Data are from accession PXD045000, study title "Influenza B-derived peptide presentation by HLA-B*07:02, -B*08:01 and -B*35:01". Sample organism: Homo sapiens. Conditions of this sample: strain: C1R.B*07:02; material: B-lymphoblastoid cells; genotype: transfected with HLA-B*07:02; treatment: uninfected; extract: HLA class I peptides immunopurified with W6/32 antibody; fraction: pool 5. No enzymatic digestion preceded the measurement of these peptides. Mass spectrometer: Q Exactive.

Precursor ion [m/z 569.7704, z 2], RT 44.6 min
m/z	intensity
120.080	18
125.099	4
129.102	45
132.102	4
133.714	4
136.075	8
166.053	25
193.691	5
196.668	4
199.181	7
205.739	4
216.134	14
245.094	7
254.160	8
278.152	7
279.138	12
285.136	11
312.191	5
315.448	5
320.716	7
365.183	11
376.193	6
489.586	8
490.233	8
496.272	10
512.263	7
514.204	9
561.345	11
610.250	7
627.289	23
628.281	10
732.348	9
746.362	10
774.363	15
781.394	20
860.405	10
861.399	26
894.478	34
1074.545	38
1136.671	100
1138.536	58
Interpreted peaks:
* 278.152 = y2 +KM
* 365.183 = y3 +S
* 512.263 = y4 +F
* 285.136 = b2 +HF
* 514.204 = b4 +DN
* 627.289 = b5 +L
* 774.363 = b6 +F
* 861.399 = b7 +S
* 610.250 = b5-NH3
* 746.362 = a6
* 1138.536 = precursor
* 490.233 = internal FDNL
* 120.080 = immonium F
Leading candidate: HFDNLFSKM
Assignment confidence: very high, 99%
Elemental formula: C52H75N13O14S; Calculated monoisotopic mass: 1137.5277 Da; Precursor error: -1.3 ppm; Intensity explained: 33%; Backbone bonds with an ion: 5 of 8; Protein: Protein MIS12 homolog (MIS12, Q9H081); Protein's organism: Homo sapiens; Precursor neutral mass: 1137.526 Da; Residues whose order the peaks leave open: H1-F2, D3-N4, K8-M9